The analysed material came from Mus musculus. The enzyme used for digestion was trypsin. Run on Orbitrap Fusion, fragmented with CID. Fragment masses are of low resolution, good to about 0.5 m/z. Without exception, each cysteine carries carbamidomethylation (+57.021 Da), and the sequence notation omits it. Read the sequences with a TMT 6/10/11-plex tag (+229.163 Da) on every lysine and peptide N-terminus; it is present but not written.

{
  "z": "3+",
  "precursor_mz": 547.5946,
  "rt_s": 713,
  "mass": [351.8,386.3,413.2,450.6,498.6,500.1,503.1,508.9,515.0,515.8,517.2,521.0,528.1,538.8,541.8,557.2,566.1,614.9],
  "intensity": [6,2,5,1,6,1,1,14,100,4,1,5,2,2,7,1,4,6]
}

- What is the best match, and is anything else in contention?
  KDS[Phospho]EDDHTR
Conf.: secure

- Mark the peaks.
  - 351.8: b2²⁺
- 386.3: b3-H3PO4²⁺
- 413.2: y3
- 515.0: p-H3PO4³⁺
- 566.1: b6-H3PO4²⁺
- 614.9: b6²⁺

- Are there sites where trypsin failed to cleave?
  Missed after K1; count 1.

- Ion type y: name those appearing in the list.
  y3.